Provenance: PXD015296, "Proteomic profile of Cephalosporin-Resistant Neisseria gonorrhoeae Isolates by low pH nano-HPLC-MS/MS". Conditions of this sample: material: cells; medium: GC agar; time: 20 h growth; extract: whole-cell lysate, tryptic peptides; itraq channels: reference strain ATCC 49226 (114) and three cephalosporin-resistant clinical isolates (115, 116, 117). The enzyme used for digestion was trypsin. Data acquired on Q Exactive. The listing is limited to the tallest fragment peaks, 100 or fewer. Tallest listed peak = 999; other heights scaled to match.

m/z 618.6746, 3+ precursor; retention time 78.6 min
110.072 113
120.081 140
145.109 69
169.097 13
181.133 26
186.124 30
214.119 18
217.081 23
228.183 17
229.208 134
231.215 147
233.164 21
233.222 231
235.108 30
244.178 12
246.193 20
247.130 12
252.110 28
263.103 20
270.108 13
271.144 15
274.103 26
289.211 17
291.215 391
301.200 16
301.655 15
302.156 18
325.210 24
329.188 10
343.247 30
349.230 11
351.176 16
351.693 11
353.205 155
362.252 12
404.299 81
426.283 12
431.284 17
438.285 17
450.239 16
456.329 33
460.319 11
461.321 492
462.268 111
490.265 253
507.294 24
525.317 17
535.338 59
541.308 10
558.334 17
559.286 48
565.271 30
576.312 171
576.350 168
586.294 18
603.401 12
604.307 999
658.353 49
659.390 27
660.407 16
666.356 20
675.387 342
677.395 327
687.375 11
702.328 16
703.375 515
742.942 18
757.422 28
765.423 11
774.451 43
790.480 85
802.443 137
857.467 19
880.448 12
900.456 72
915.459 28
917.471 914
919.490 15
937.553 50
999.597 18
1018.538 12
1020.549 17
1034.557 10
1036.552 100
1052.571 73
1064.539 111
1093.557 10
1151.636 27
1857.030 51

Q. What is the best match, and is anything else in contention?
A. (itraq4)-AHHNVVDFLTDGLK(itraq4) 99%

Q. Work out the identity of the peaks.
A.
- 110.072: immonium H
- 120.081: immonium F
- 145.109: tag ion
- 186.124: int. NV-CO
- 214.119: int. NV
- 217.081: int. TD
- 235.108: int. DF-CO
- 252.110: int. HN
- 263.103: int. DF
- 274.103: int. TDG
- 291.215: y1
- 325.210: a2
- 351.176: int. HNV
- 353.205: b2
- 404.299: y2
- 450.239: b7-H2O²⁺
- 461.321: y3
- 462.268: a3
- 490.265: b3
- 558.334: y4-H2O
- 576.312: a4
- 576.350: y4
- 586.294: b4-H2O
- 604.307: b4
- 659.390: y5-H2O
- 677.395: y5
- 703.375: b5
- 774.451: a6
- 790.480: y6
- 802.443: b6
- 917.471: b7
- 937.553: y7
- 1034.557: y8-H2O
- 1052.571: y8
- 1064.539: b8
- 1151.636: y9

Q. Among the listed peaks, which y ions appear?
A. y1, y2, y3, y4, y5, y6, y7, y8 and y9.